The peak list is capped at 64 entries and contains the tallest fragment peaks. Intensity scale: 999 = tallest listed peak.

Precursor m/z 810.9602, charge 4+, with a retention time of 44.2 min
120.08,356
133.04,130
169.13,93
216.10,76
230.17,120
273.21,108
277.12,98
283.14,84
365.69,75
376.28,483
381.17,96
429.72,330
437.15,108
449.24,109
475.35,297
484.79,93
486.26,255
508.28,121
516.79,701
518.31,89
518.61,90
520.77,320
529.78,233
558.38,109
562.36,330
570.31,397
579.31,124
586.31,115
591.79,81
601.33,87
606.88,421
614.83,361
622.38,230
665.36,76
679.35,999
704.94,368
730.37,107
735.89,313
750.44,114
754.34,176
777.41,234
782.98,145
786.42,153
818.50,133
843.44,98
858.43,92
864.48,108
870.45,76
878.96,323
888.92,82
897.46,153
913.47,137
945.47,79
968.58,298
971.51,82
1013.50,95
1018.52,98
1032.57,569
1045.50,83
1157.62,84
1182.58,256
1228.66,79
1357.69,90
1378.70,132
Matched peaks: 230.17 cleaved tag, 449.24 y8 2+, 562.36 b8-H2O 2+, 591.79 y11 2+, 606.88 b9 2+, 704.94 b11 2+, 782.98 b13 2+, 818.50 b14 2+, 897.46 y8, 1182.58 y11, 1378.70 y13
Candidates, best first:
1. (+229.16)-K(+229.16)AVQGGAAAPVVGAVQPVPGMPPMTQAPR (90%)
Mods: a TMT 6/10/11-plex tag on the N-terminus and a TMT 6/10/11-plex tag on K1 | Calculated mass: 3239.8041 Da | Precursor error: +2.3 ppm | Share of listed intensity explained: 18% | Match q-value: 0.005 | Source protein: U1 small nuclear ribonucleoprotein A (Snrpa, A0A9K3Y6T2) | Residues: 123-151

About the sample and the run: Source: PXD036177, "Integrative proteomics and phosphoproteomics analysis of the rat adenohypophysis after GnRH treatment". Derived from Rattus norvegicus. Sample details: material: adenohypophysis; multiplexed conditions: negative control and GnRH (gonadorelin) treated. The proteins had been digested by trypsin. Fragmentation by HCD; spectra measured on Q Exactive HF.